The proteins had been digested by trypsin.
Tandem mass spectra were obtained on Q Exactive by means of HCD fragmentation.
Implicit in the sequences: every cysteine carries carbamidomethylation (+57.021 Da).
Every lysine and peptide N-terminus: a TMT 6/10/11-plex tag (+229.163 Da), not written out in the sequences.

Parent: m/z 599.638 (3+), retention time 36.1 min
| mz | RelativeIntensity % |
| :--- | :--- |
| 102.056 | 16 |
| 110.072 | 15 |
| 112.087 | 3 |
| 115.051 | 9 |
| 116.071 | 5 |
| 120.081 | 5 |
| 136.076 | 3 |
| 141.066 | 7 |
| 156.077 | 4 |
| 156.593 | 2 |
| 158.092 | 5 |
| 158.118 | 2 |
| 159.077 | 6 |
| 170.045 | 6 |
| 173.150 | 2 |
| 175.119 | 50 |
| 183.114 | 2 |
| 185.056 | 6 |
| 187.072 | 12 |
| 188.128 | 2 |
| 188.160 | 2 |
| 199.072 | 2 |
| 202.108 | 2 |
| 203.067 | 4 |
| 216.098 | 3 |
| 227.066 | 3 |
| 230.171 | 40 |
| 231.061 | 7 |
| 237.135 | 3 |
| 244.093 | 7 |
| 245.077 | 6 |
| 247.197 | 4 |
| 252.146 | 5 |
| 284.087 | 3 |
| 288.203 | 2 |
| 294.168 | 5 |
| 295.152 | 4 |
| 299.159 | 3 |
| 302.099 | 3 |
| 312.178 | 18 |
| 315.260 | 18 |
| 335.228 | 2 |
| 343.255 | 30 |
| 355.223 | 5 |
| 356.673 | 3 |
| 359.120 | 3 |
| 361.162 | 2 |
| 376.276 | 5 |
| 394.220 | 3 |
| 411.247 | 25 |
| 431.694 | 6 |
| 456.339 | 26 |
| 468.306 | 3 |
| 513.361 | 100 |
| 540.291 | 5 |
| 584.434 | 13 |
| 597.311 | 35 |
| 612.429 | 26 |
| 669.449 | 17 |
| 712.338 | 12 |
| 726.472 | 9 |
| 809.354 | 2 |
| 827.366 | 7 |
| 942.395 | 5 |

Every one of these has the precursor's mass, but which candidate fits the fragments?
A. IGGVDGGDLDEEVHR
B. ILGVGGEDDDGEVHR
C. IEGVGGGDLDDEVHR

Answer: B, ILGVGGEDDDGEVHR.

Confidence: almost certain
Fragment ions:
- Imm-E, 102.06
- Imm-H, 110.07
- Imm-R-NH3, 112.09
- int. GG, 115.05
- y2 2+, 156.59
- y1-NH3, 158.09
- int. GE-CO, 159.08
- y1, 175.12
- int. GE, 187.07
- int. DD-CO, 203.07
- int. ED-H2O, 227.07
- cleaved tag, 230.17
- int. DD, 231.06
- int. VH, 237.14
- int. GGE, 244.09
- int. ED, 245.08
- int. GED-H2O, 284.09
- y2-H2O, 294.17
- y2-NH3, 295.15
- y5 2+, 299.16
- int. GED, 302.10
- y2, 312.18
- a1, 315.26
- b1, 343.26
- y6 2+, 356.67
- int. GGED, 359.12
- y3-NH3, 394.22
- y3, 411.25
- b2, 456.34
- b3, 513.36
- y4, 540.29
- a4, 584.43
- y5, 597.31
- b4, 612.43
- b5, 669.45
- y6, 712.34
- b6, 726.47
- y7-H2O, 809.35
- y7, 827.37
- y8, 942.40